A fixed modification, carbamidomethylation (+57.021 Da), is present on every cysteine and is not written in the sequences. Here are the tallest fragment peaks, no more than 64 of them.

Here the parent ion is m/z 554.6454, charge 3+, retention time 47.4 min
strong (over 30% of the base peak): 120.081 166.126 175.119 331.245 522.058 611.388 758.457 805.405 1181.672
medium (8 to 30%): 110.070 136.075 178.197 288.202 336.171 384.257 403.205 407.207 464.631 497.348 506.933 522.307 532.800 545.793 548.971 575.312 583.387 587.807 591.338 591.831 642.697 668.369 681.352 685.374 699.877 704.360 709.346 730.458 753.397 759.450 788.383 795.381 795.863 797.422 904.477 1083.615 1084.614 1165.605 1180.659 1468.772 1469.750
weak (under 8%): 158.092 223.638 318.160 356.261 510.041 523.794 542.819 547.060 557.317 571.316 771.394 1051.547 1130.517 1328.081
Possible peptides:
1. K(+28.03)GVAINFVTEEDK(+28.03)R (confidence 80%)
2. (+28.03)-KGVAINFVTEEDK(+28.03)R (confidence 10%)
The site of the modification is ambiguous.
From protein: Eukaryotic initiation factor 4A-II (Eif4a2, P10630) | Species: Mus musculus | Measured neutral mass: 1660.914 Da
Annotation (top candidate):
| m/z | ion |
|---|---|
| 120.081 | Imm-F |
| 158.092 | y1-NH3 |
| 166.126 | y2++ |
| 175.119 | y1 |
| 223.638 | y3++ |
| 331.245 | y2 |
| 384.257 | b4 |
| 403.205 | y6++ |
| 497.348 | b5 |
| 548.971 | parent-NH3+++ |
| 575.312 | y4 |
| 611.388 | b6 |
| 704.360 | y5 |
| 730.458 | a7 |
| 753.397 | y13++ |
| 758.457 | b7 |
| 788.383 | y6-NH3 |
| 805.405 | y6 |
| 904.477 | y7 |
| 1051.547 | y8 |
| 1165.605 | y9 |

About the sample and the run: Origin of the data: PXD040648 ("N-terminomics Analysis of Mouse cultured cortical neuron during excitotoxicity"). The sample comes from Mus musculus. Experimental condition: strain: C57BL/6; material: primary cortical neurons (embryonic, 7 days in vitro); medium: neurobasal medium with B27; extract: N-terminal peptide enrichment (TAILS); fraction: fraction 2. The protease here was trypsin. How were the spectra acquired? On LTQ Orbitrap, using HCD.